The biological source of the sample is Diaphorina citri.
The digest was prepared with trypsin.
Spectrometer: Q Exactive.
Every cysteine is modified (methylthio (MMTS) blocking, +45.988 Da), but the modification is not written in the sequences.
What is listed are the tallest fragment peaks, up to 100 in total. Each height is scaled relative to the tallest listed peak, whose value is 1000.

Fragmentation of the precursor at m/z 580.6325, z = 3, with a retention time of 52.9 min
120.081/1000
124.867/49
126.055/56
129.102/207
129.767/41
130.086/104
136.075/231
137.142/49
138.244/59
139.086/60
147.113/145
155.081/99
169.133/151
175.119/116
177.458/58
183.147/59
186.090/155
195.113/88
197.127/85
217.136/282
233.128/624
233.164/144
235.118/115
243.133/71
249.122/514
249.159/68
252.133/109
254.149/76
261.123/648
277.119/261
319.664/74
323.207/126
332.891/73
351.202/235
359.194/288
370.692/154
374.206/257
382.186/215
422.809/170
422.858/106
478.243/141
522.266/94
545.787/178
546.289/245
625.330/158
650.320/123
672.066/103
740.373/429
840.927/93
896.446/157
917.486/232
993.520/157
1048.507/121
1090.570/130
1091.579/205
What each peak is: 147.113 y1, 359.194 y3, 740.373 y6, 370.692 y6++, 993.520 y9, 1090.570 y10, 545.787 y10++, 277.119 b2, 650.320 b5, 129.102 y1-H2O, 130.086 y1-NH3, 478.243 y4-H2O, 249.122 a2, 155.081 PG internal, 169.133 VP-CO internal, 195.113 PP internal, 197.127 VP internal, 233.128 PY-CO internal, 235.118 HP internal, 252.133 PPG internal, 254.149 PGV internal, 261.123 PY internal, 351.202 PPGV internal, 374.206 PYL internal, 382.186 PFH internal, 120.081 F immonium, 136.075 Y immonium
Rank 1: FEPYLPPGVPFHPDK (very high, 99%)
Modified residues: none
Molecular formula: C86H118N18O21
Precursor mass error: +2.2 ppm
Matched intensity: 68%
Backbone bonds with an ion: 6 of 14
Measured neutral mass: 1738.876 Da
Residues the ladder does not order: F1-E2, P3-L5, P7-V9, P10-H12, P13-D14